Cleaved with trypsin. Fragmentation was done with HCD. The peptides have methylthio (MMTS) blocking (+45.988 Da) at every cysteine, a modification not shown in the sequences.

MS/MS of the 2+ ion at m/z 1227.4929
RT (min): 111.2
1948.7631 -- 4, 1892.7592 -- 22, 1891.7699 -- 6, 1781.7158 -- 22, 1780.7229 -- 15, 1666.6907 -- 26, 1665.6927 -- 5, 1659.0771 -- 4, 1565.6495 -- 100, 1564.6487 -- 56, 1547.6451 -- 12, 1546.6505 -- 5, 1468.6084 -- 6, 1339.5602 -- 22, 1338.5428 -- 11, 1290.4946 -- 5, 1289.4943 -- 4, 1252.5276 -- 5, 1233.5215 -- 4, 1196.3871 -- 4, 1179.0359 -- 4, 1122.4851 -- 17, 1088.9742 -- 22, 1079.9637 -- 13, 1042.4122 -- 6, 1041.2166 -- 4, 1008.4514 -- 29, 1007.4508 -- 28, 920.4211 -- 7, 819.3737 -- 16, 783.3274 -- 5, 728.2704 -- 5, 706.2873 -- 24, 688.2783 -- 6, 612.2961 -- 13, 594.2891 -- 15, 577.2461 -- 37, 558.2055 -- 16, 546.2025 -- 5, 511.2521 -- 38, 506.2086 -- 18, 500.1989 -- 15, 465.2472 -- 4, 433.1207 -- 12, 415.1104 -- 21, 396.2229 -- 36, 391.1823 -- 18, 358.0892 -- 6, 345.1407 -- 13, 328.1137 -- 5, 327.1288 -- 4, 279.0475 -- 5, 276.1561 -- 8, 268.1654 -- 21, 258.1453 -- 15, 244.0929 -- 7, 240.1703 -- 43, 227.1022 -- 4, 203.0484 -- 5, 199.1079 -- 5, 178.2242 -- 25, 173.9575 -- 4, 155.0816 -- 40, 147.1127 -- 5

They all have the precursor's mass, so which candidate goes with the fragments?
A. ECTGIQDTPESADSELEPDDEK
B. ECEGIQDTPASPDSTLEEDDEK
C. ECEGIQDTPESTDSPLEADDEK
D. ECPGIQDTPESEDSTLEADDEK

Candidate D, ECPGIQDTPESEDSTLEADDEK. b and y ion matches: 6 for A, 6 for B, 9 for C and 18 for D.

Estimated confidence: 99%
Fragment assignments: y1 (147.1127) | y2-H2O (258.1453) | internal PGI (268.1654) | y2 (276.1561) | b2 (279.0475) | internal QDT-H2O (327.1288) | internal QDT (345.1407) | b3-H2O (358.0892) | y3 (391.1823) | internal PGIQ (396.2229) | b4-H2O (415.1104) | b4 (433.1207) | y4 (506.2086) | internal PGIQD (511.2521) | b5 (546.2025) | internal PESED (558.2055) | y5 (577.2461) | internal PGIQDT (612.2961) | y6-H2O (688.2783) | y6 (706.2873) | y7 (819.3737) | y8 (920.4211) | y9 (1007.4508) | y9 isotope (1008.4514) | y20-NH3++ (1079.9637) | y10 (1122.4851) | y11-H2O (1233.5215) | y12 (1338.5428) | y14-H2O (1546.6505) | y14 (1564.6487) | y14 isotope (1565.6495) | y15 (1665.6927) | y16 (1780.7229) | y16 isotope (1781.7158) | y17-NH3 (1891.7699) | b18 (1948.7631)